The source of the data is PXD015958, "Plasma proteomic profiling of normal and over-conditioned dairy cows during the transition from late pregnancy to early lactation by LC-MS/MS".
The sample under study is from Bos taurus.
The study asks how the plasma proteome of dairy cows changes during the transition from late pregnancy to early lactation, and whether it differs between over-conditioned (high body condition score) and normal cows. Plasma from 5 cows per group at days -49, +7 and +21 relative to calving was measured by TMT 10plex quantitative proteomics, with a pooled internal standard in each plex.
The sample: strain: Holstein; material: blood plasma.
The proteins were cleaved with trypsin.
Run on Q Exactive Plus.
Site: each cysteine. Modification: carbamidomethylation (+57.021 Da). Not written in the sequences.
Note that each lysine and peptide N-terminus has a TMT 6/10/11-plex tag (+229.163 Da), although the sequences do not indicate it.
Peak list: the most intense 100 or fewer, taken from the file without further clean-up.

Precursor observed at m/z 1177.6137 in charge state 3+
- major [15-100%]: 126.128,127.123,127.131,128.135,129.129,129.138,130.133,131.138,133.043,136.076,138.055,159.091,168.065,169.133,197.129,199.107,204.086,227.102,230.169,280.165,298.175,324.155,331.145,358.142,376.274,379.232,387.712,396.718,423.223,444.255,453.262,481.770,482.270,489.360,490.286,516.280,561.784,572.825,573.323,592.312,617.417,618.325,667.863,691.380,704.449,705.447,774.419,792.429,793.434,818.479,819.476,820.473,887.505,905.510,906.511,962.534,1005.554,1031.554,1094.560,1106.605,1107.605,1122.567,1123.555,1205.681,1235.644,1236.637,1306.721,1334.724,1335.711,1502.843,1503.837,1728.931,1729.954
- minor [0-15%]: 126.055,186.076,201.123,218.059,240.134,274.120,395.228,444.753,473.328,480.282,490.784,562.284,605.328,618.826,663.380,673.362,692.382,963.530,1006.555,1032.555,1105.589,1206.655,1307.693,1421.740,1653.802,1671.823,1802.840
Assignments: y5 = 704.449 | b5 = 691.380 | b6 = 792.429 | y1 = 376.274 | reporter = 128.135 | y6 = 819.476 | y8 = 1106.605 | Imm-Y = 136.076 | b9 = 1122.567 | b7 = 905.510 | internal PE = 227.102 | y14 = 1728.931 | b8 = 962.534 | intact tag = 230.169 | y7 = 1005.554 | internal PVT = 298.175 | internal PVT-H2O = 280.165 | internal PV-CO = 169.133 | reporter = 131.138 | b10 = 1235.644 | b4 = 592.312 | b6-H2O = 774.419 | reporter = 127.123 | y4 = 617.417 | y12 = 1502.843 | y2 = 489.360 | y10 = 1306.721 | b11 = 1334.724 | internal PV = 197.129 | reporter = 130.133 | reporter = 129.129 | reporter = 126.128 | internal LGC = 331.145 | internal PEPV = 423.223 | reporter = 127.131 | y9 = 1205.681 | y8 iso1 = 1107.605 | b7-H2O = 887.505 | internal PEP = 324.155 | b6 iso1 = 793.434 | y6 iso1 = 820.473 | Imm-W = 159.091 | Imm-C(cam) = 133.043 | reporter = 129.138 | y5 iso1 = 705.447 | internal MPE = 358.142 | internal PE-CO = 199.107 | b7 iso1 = 906.511 | y12 iso1 = 1503.837 | b10 iso1 = 1236.637 | b8 iso1 = 963.530 | b5 iso1 = 692.382 | internal GC = 218.059 | internal TV = 201.123 | y7 iso1 = 1006.555 | b14 = 1671.823 | internal CL = 274.120 | b5-H2O = 673.362 | b12 = 1421.740
Best hit: SSSTVTLGCLVSSYMPEPVTVTWN[Deamidated]SGALK
Reliability: 99%
Modified residues: deamidation on N24; Molecular formula: C150[13C]8H254N34[15N]2O50S2; Bonds covered: 21 of 28; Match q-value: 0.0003; Measured neutral mass: 3529.819 Da